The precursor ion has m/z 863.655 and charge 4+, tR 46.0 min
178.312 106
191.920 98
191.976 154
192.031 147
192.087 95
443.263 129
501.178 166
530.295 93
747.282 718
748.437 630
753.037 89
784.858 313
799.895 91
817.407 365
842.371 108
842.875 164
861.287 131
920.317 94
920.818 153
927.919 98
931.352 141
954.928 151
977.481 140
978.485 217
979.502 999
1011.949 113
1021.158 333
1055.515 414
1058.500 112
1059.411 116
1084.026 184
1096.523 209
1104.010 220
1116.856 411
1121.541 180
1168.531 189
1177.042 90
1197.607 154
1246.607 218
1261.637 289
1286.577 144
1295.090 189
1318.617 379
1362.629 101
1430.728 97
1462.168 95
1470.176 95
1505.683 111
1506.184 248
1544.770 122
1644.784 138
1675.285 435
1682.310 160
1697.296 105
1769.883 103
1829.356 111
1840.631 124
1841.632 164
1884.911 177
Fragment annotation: 1470.176 (y27^2) | 931.352 (z7) | 1059.411 (z8) | 1286.577 (z10) | 784.858 (z13^2) | 842.371 (z14^2) | 954.928 (z17^2) | 1011.949 (z18^2) | 1104.010 (z20^2) | 1168.531 (z21^2) | 1318.617 (z24^2) | 1462.168 (z27^2) | 1505.683 (z28^2) | 1116.856 (z31^3) | 799.895 (b16^2) | 1058.500 (b30^3) | 443.263 (c4) | 530.295 (c5) | 817.407 (c8) | 1246.607 (c12) | 1430.728 (c14) | 1544.770 (c15) | 1769.883 (c18) | 1884.911 (c19) | 1084.026 (c22^2) | 1197.607 (c24^2) | 1261.637 (c25^2) | 1021.158 (c29^3) | 1096.523 (c31^3) | 842.875 (z14^2 isotope) | 1506.184 (z28^2 isotope)
Proposed sequence: SQPISEASRGSEAINAPGDNPAKVQNHC(+57.02)QEPY
P(correct): 99%
Modifications: carbamidomethylation on C28 | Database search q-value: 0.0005

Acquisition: Sample: Homo sapiens. Conditions of this sample: method: Orbitrap Fusion Lumos, chymotrypsin digest, EThcD. Peptides were generated by digestion with chymotrypsin. Fragmentation used: EThcD.